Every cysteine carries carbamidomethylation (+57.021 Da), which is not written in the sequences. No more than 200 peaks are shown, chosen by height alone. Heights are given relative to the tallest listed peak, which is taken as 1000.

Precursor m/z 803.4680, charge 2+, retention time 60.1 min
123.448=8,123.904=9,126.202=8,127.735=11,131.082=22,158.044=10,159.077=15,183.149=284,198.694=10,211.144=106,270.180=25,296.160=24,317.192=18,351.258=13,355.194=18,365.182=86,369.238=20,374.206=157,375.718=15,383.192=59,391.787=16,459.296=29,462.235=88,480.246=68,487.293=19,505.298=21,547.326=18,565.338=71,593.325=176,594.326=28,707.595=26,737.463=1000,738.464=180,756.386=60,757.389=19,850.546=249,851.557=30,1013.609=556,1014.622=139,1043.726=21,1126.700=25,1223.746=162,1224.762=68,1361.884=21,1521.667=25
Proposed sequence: [Gln->pyro-Glu]-QIASPIYLPPILAAR
How sure: almost certain, 99%
Molecular formula: C77H124N18O19; Calculated mass: 1604.9290 Da; Precursor error: -4.7 ppm; Matched intensity: 86%; Bond coverage: 7 of 14; Source protein: UPF0193 protein EVG1 (C22orf23, Q9BZE7); Protein positions: 77-91; Protein's organism: Homo sapiens; Order not shown by the fragments: Q1-A3, P9-L12, A13-R15
Explained peaks:
131.082: int AS-CO
159.077: int AS
183.149: int PI-CO
211.144: int PI
296.160: b3
317.192: y3
355.194: a4
365.182: b4-H2O
369.238: y7^2
374.206: int PIY
383.192: b4
462.235: b5-H2O
480.246: b5
487.293: int PIYL
593.325: b6
594.326: b6 iso1
737.463: y7
738.464: y7 iso1
756.386: b7
757.389: b7 iso1
850.546: y8
851.557: y8 iso1
1013.609: y9
1126.700: y10
1223.746: y11

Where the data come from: Material from Homo sapiens was analysed. Cleavage enzyme: trypsin. The technique used to fragment the peptides was HCD.